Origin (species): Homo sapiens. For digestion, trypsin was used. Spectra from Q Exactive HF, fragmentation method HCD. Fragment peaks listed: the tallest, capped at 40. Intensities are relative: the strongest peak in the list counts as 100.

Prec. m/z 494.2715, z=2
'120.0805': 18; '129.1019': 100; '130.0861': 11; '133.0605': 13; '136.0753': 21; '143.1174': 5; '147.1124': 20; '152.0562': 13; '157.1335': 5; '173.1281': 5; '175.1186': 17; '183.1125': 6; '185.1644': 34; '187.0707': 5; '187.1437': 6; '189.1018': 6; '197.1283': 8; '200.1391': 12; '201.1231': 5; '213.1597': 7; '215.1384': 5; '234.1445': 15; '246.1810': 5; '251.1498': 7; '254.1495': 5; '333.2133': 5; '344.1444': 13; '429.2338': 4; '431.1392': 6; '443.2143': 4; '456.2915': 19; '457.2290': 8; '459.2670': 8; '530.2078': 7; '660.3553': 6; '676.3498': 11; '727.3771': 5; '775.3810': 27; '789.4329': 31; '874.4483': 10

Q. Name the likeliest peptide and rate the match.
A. IVDGEEVVK, probability 99%

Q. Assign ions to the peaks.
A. 129.1019 = y1-H2O, 185.1644 = a2, 775.3810 = y7, 147.1124 = y1, 130.0861 = y1-NH3, 874.4483 = y8, 457.2290 = int(EEVV), 213.1597 = b2, 431.1392 = int(DGEE), 660.3553 = y6, 246.1810 = y2